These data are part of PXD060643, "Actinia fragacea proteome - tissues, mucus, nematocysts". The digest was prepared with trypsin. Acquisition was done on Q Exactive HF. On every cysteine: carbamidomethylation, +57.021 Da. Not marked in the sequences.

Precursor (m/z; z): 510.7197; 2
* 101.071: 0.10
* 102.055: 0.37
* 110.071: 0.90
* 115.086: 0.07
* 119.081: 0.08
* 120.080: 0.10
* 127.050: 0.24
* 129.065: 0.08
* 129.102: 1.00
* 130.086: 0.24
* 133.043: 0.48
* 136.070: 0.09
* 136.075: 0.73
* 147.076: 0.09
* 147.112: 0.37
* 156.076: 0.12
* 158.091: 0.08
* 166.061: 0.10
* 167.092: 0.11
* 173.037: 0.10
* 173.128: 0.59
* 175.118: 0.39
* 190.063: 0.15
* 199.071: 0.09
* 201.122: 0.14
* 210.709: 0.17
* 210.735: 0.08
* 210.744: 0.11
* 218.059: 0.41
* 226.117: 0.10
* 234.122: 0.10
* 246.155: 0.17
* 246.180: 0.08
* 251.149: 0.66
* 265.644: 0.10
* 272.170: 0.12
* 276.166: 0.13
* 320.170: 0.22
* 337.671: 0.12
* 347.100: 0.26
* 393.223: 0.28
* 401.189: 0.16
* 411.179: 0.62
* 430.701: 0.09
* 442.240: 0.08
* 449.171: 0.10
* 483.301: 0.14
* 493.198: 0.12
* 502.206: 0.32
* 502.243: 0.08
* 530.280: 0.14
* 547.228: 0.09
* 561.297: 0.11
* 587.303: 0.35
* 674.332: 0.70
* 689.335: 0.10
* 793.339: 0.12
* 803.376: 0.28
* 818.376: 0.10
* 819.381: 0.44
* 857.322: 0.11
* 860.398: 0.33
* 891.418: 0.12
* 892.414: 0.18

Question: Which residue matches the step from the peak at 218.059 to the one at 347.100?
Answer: Between the peaks lies a gap of 129.041, matching glutamate (E), for which the residue mass is 129.043.

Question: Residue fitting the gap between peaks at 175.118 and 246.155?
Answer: Difference 71.037, in line with alanine (A) (residue mass 71.037).

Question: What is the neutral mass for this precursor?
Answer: That works out to 1019.425 Da: (m/z − 1.00728) × 2.

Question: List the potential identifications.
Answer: CGESGHFAR - confident

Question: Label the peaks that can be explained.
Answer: imm. E at 102.055, imm. H at 110.071, imm. F at 120.080, a(1) at 133.043, y(1)-NH3 at 158.091, y(1) at 175.118, a(2) at 190.063, b(2) at 218.059, y(2) at 246.155, y(4) 2+ at 265.644, y(6) 2+ at 337.671, b(3) at 347.100, y(3) at 393.223, y(8) 2+ at 430.701, precursor-NH3 2+ at 502.206, y(4) at 530.280, y(5) at 587.303, y(6) at 674.332, y(7) at 803.376, y(8) at 860.398

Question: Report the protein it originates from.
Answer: RNA helicase (LOC116293511, A0A6P8HW39, Actinia tenebrosa), residues 513 to 521 (shared; other genes: 2).

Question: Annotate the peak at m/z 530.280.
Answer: That's y(4) at m/z 530.280, in other words the last 4 residues (HFAR), charge 1+.

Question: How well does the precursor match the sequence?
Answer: Referenced to the computed m/z of 510.7194, the error is +0.5 ppm.

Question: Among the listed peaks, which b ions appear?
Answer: b2 and b3.